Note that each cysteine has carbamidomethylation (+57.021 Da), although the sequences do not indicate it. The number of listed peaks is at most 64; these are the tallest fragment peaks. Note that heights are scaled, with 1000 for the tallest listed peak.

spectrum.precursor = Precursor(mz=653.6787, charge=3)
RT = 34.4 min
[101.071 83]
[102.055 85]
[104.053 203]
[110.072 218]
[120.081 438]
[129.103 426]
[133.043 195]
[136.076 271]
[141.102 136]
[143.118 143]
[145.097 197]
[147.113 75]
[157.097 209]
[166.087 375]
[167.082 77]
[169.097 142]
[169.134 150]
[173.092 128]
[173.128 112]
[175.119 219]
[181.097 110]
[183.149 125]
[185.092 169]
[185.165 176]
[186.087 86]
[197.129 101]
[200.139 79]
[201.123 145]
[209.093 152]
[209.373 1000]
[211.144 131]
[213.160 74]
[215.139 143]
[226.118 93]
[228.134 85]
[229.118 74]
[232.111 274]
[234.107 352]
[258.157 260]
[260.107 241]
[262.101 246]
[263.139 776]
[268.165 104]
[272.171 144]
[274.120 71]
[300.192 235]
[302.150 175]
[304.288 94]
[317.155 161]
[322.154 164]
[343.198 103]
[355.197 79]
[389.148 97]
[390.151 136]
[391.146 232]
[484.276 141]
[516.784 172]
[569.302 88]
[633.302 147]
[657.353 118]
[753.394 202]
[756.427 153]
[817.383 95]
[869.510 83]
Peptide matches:
1. TAENKIVIVSSPSPVDM(+15.99)R: 0.90
Calculated monoisotopic mass: 1958.0143 Da
Matched intensity: 20%
Bonds covered: 8 of 17
Fragment annotation: 102.055 [imm. E], 104.053 [imm. M], 145.097 [a2], 173.092 [b2], 175.119 [y1], 258.157 [y2-CH4SO], 317.155 [y5^2+], 322.154 [y2], 569.302 [y5-CH4SO], 633.302 [y5], 657.353 [b6], 753.394 [y7-CH4SO], 756.427 [b7], 817.383 [y7], 869.510 [b8]

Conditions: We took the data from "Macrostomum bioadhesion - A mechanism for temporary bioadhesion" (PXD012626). The sample is from Macrostomum lignano. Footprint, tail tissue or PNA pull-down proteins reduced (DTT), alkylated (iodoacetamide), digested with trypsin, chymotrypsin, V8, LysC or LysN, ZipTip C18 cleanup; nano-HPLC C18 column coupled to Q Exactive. Sample conditions: strain: DV1. Digest: trypsin. The mass spectrometer used was Q Exactive, with HCD as the fragmentation method.